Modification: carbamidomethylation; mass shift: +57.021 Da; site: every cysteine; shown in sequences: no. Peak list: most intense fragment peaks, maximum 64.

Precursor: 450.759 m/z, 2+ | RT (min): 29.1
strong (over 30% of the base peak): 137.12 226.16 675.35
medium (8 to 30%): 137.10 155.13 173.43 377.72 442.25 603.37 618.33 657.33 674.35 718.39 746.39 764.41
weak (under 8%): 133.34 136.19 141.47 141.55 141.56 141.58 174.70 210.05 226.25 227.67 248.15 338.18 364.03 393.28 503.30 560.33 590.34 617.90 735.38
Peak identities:
155.13	y1 +K(+8)
226.16	y2 +A
503.30	b4
560.33	b5 +G
675.35	b6 +D
338.18	b6++
746.39	b7 +A
137.12	y1-H2O
718.39	a7
442.25	p-NH3++
Top candidate: R(+10)K(+8)AEGDAK(+8) [98%]
Modified residues: a heavy SILAC label on R1, a heavy SILAC label on K2 and a heavy SILAC label on K8
Elemental formula: C17[13C]18H63N5[15N]8O13
Calculated monoisotopic mass: 899.5035 Da
Share of listed intensity explained: 58%
Cleavages seen: 4 of 7
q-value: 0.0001
From protein: Non-histone chromosomal protein HMG-17 (HMGN2, P05204)
Protein positions: 4-11
Organism: Homo sapiens
Residues the ladder does not order: R1-E4

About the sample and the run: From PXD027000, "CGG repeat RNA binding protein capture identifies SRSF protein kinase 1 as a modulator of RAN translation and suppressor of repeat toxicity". The sample originates from Homo sapiens. Triplex SILAC HEK293T, PP7-tagged RNA baits captured with PCP-3xFLAG on M2 FLAG beads; on-bead DTT reduction and trypsin digestion; 50 cm PepMap C18 nano-LC, 180 min gradient; Orbitrap Fusion. Digestion protease: trypsin. Run on Orbitrap Fusion, fragmented with HCD.